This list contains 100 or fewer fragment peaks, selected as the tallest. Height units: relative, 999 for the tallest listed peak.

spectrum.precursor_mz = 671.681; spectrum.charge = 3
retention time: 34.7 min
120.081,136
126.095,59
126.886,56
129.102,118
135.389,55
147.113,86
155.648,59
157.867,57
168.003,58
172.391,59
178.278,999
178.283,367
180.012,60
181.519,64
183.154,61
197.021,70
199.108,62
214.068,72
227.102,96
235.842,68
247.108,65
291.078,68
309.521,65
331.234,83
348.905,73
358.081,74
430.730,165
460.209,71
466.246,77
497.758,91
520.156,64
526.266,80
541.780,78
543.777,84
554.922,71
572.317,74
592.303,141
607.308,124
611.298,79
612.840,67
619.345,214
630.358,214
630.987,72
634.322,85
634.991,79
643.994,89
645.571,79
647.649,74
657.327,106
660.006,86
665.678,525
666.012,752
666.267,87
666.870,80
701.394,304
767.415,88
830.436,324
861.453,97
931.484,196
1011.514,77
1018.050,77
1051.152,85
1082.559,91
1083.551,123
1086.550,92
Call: KYDIVFTSGATEANNAALK
How sure: 99%
Molecular formula: C89H141N23O30; Monoisotopic mass: 2012.0215 Da; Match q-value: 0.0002; Protein match: Putative cysteine desulfurase IscS 2 (iscS2, O34874); Residues: 60-78; Measured neutral mass: 2012.021 Da; Stretches of unproven order: K1-V5, F6-G9, N14-A16, A17-L18
Peak annotations: y1 (147.113), y3 (331.234), y6 (630.358), y7 (701.394), y8 (830.436), y9 (931.484), y9++ (466.246), b5 (619.345), b9 (1011.514), b10 (1082.559), b10++ (541.780), b11++ (592.303), y1-H2O (129.102), prec-H2O+++ (665.678), prec-NH3+++ (666.012), imm(F) (120.081)

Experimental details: This sample is of Bacillus subtilis subsp. subtilis str. 168 origin. Sample details: strain: 168; material: cells, soluble proteome; treatment: in-cell crosslinking with DSSO; extract: crosslinked peptides enriched by cation exchange and size exclusion chromatography. Digestion enzyme: trypsin. The data come from Orbitrap Fusion Lumos.